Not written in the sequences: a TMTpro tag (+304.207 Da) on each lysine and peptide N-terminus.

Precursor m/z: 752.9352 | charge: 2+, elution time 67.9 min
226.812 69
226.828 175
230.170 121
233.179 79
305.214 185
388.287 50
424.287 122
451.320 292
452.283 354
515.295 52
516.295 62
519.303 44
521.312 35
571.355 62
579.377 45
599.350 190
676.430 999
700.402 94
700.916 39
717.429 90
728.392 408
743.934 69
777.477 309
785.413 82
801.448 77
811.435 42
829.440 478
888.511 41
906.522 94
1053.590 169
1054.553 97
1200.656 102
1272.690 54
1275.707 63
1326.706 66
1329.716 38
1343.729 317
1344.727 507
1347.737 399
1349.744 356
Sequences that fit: {"FFETPQK": "very high"}
Formula: C59[13C]14H111N11[15N]4O18 | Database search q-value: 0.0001 | Taxon: Bdellovibrio bacteriovorus
Interpreted peaks:
305.214: tag ion
424.287: a1
451.320: y1
452.283: b1
571.355: a2
579.377: y2
599.350: b2
676.430: y3
700.402: a3
728.392: b3
743.934: p-H2O^2
777.477: y4
801.448: a4
811.435: b4-H2O
829.440: b4
888.511: y5-H2O
906.522: y5
1053.590: y6
1054.553: b6

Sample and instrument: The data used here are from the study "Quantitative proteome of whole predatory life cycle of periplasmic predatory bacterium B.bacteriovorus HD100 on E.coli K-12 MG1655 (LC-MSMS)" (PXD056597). The sample under study is from Bdellovibrio bacteriovorus HD100. The digesting enzyme was trypsin. Spectra were acquired on Orbitrap Fusion Lumos.